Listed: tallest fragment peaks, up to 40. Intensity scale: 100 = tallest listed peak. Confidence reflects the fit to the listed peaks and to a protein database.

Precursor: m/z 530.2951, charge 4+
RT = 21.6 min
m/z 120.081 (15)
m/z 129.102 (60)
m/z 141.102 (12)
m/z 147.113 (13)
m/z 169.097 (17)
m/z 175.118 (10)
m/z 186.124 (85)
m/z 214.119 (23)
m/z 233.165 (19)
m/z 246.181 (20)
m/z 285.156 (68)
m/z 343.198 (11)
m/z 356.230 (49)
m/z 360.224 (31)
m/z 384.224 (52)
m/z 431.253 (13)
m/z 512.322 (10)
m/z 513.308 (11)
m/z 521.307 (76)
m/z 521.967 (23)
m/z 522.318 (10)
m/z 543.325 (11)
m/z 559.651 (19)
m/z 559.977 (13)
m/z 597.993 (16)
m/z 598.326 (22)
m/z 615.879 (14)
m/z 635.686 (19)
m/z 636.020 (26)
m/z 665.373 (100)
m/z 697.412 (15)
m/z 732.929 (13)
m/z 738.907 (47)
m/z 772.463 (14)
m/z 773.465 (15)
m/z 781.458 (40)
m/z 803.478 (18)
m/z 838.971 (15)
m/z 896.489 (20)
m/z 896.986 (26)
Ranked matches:
1) NVIDDPAYKTTVEQLKKR (90%)
Modified residues: none
Chemical formula: C93H156N26O30
Calculated monoisotopic mass: 2117.1481 Da
Mass error: +1.5 ppm
Matched intensity: 40%
Bonds covered: 8 of 17
Protein: Sulfatase (Amuc_1074, B2UR15)
Protein positions: 506-523
Protein's organism: Akkermansia muciniphila
Order taken from the database: N1-V2, K9-K17
Assigned peaks: y1 at 175.118 | a2 at 186.124 | b2 at 214.119 | y13(3+) at 521.307 | y14(3+) at 559.651 | y15(3+) at 597.993 | y15(3+)+i at 598.326 | y10(2+) at 615.879 | y16(3+) at 635.686 | y16(3+)+i at 636.020 | y11(2+) at 697.412 | y12(2+) at 732.929 | y13(2+) at 781.458 | y14(2+) at 838.971 | y15(2+) at 896.489 | y15(2+)+i at 896.986

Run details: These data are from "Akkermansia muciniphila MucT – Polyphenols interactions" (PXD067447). Biological source: Akkermansia muciniphila ATCC BAA-835. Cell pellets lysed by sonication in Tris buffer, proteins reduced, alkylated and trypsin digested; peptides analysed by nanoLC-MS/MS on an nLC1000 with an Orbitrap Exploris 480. The sample: strain: MucT (ATCC BAA-835); material: cells; medium: basal medium; treatment: vehicle control; time: 21 h. Digestion protease: trypsin. Fragmentation: HCD; instrument: Orbitrap Exploris 480.